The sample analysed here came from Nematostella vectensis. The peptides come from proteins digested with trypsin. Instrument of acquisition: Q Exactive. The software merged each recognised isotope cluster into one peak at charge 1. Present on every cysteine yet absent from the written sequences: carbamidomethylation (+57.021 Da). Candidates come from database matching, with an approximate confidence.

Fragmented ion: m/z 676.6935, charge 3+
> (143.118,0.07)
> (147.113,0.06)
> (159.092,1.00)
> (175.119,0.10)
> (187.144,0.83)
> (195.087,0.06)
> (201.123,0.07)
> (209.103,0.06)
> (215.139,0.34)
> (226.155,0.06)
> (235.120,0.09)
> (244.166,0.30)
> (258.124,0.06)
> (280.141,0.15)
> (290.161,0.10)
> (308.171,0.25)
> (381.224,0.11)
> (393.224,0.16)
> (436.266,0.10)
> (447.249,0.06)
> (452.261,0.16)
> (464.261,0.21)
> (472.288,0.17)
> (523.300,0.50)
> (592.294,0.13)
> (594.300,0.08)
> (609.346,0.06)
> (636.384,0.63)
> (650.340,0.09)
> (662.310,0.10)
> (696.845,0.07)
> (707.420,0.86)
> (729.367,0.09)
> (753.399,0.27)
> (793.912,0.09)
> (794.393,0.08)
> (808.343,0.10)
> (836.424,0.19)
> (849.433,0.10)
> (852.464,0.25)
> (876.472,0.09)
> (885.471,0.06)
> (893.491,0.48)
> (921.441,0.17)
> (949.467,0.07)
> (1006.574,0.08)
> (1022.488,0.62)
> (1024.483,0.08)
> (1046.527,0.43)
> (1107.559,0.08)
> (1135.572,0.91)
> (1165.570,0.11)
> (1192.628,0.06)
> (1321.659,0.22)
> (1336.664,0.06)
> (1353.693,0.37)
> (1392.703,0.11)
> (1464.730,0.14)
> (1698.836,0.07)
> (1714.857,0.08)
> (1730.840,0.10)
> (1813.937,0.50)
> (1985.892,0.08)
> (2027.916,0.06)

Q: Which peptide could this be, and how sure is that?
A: TIVQGHAEGELWALAAHPK (firm)

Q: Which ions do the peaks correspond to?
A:
147.11,y1
244.17,y2
381.22,y3
452.26,y4
523.30,y5
636.38,y6
707.42,y7
893.49,y8
447.25,y8++
1006.57,y9
1192.63,y11
793.91,y15++
1714.86,y16
1813.94,y17
215.14,b2
836.42,b8
1022.49,b10
1135.57,b11
1321.66,b12
1392.70,b13
696.85,b13++
753.40,b14++
226.16,y2-H2O
876.47,y8-NH3
849.43,y16-NH3++
187.14,a2
195.09,int(GH)
209.10,int(HA)
235.12,int(HP)
258.12,int(WA)
280.14,int(AAH)
393.22,int(LAAH)
159.09,imm(W)

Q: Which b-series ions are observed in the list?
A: b2, b8, b10, b11, b12, b13 and b14.